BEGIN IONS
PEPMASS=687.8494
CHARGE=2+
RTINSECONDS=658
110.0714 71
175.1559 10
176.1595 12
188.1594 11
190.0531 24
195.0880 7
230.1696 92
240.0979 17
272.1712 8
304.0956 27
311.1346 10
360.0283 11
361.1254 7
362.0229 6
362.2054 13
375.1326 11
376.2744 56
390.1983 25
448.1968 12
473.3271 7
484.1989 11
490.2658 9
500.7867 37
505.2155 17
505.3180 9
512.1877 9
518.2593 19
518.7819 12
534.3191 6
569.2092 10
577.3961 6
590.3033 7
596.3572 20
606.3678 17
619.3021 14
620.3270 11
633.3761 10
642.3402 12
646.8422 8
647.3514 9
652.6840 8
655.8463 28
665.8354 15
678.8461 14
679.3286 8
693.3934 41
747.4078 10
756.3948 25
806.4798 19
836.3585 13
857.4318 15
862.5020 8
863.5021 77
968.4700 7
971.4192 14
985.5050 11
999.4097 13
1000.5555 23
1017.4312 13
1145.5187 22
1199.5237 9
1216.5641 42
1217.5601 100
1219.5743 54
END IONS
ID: (+42.01)-M(+15.99)NAHGLSTEK(+229.16), very high
PTMs: acetylation on the N-terminus, oxidation on M1 and a TMT 6/10/11-plex tag on K10
Formula: C54[13C]4H96N15[15N]O20S
Calculated monoisotopic mass: 1373.6812 Da
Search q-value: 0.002
From protein: Bleomycin hydrolase (BLMH, P87362)
Location: 1-10
Taxon: Gallus gallus
Stretches of unproven order: none
Explained peaks: y1+ (376.27), y2+ (505.32), y3+ (606.37), y4+ (693.39), y5+ (806.48), y6+ (863.50), y7+ (1000.56), y7++ (500.79), b1+ (190.05), b2+ (304.10), b3+ (375.13), b4+ (512.19), b5+ (569.21), b9+ (999.41), b2-CH4SO+ (240.10), b3-CH4SO+ (311.13), b5-CH4SO+ (505.22), a4+ (484.20), a9+ (971.42), prec-CH4SO++ (655.85), prec-H2O++ (678.85), prec-NH3++ (679.33), imm. H (110.07), whole tag (230.17)

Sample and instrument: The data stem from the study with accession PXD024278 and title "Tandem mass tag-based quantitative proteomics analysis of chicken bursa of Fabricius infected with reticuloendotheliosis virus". In terms of species, the sample is from Gallus gallus. The peptides come from proteins digested with trypsin. Acquisition details: instrument Q Exactive Plus, fragmentation HCD.